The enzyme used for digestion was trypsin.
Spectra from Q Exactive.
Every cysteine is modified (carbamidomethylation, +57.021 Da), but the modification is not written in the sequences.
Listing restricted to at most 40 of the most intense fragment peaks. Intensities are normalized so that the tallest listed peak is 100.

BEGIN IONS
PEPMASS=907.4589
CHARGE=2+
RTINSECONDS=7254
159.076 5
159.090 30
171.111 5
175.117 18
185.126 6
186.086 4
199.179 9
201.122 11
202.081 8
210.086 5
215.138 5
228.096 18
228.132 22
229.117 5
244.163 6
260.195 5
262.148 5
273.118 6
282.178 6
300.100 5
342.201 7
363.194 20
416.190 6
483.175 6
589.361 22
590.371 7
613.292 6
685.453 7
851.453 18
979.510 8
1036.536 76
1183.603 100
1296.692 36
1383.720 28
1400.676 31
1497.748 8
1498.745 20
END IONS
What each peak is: 175.117: y1 +R | 262.148: y2 +S | 363.194: y3 +T | 589.361: y5 +LL | 851.453: y7 +FD | 979.510: y8 +Q | 1036.536: y9 +G | 1183.603: y10 +F | 1296.692: y11 +L | 1383.720: y12 +S | 1497.748: y13 +N | 159.076: b2 +GT | 228.096: b3-H2O | 613.292: b7-H2O | 186.086: int AN | 201.122: int SL | 202.081: int NS | 215.138: int LT | 229.117: int DL | 273.118: int SAN | 342.201: int DLL
Suggested sequence: GTSANSLFGQFDLLTSR, confident, 99%
Molecular formula: C79H124N22O27; Theoretical neutral mass: 1812.9006 Da; Share of listed intensity explained: 70%; Backbone bonds with an ion: 12 of 16; Measured neutral mass: 1812.903 Da